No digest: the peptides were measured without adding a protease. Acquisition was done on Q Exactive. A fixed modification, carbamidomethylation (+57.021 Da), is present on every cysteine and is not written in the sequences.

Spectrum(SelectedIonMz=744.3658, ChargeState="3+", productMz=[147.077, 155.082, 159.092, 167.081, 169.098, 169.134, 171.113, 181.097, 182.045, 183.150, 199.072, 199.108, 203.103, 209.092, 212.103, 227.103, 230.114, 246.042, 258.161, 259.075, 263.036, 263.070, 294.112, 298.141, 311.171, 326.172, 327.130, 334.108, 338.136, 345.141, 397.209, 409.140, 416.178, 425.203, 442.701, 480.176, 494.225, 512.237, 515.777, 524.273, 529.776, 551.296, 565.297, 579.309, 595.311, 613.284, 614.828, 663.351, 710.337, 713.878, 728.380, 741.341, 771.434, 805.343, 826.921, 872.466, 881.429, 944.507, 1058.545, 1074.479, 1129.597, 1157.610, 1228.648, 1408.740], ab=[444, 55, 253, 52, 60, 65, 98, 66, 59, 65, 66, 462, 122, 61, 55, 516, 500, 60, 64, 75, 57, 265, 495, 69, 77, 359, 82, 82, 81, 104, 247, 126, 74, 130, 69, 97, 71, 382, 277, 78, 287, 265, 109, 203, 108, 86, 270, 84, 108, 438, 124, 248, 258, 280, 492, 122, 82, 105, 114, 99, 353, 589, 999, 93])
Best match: VPRKFDEWVAPTPEVADM[Oxidation]Q [99%]
Modifications: oxidation on M18 | Molecular formula: C100H151N25O31S | Calculated monoisotopic mass: 2230.0729 Da | Error: +1.2 ppm | Explained intensity: 76% | Cleavages seen: 11 of 18 | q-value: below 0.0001 | Source protein: Activating signal cointegrator 1 complex subunit 2 (Ascc2, Q91WR3) | Taxon: Mus musculus
Marked peaks:
y_1: 147.08
imm. W: 159.09
int. AP: 169.10
a_2: 169.13
int. VA: 171.11
int. PT-H2O: 181.10
int. PT: 199.11
int. PE-H2O: 209.09
int. PE: 227.10
y_2-CH4SO: 230.11
int. DM[Oxidation]: 263.07
y_2: 294.11
int. PEV: 326.17
int. ADM[Oxidation]: 334.11
y_3-CH4SO: 345.14
int. PEVA: 397.21
y_3: 409.14
y_4-CH4SO: 416.18
int. PTPE: 425.20
y_4: 480.18
int. PEVAD: 512.24
int. PTPEV: 524.27
b_8++: 529.78
b_9++: 579.31
int. PTPEVA: 595.31
b_10++: 614.83
b_11++: 663.35
b_12++: 713.88
y_7-CH4SO: 741.34
y_7: 805.34
b_14++: 826.92
b_7: 872.47
b_8: 1058.55
y_10: 1074.48
b_9: 1157.61
b_10: 1228.65
b_12-H2O: 1408.74